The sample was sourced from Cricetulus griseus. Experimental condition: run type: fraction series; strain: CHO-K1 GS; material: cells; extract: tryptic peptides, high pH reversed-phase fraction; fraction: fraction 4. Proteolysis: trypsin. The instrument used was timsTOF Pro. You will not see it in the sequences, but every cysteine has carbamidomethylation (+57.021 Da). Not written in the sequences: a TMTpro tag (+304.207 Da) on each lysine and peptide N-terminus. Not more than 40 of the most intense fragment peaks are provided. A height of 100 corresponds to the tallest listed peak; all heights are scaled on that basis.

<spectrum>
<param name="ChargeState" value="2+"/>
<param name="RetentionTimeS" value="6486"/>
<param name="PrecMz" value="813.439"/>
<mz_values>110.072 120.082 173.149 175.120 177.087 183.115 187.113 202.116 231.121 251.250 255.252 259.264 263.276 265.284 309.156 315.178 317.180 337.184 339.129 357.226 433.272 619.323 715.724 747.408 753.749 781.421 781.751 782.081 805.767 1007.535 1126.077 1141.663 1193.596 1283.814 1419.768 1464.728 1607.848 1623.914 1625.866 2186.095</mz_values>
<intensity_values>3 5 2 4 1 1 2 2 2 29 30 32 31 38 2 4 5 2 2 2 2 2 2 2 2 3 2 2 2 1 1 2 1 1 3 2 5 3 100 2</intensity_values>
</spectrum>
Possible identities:
1. QWQLFGTQASR (0.90)
Formula: C67[13C]7H113N19[15N]2O20 | Share of listed intensity explained: 36% | Backbone bonds with an ion: 5 of 10 | Order not shown by the fragments: L4-F5, G6-S10
Fragment assignments: 120.082 -> immonium F, 175.120 -> y1+, 315.178 -> y3-H2O+, 433.272 -> b1+, 619.323 -> y6+, 747.408 -> b3+, 1007.535 -> y9+, 1193.596 -> y10+, 1625.866 -> prec+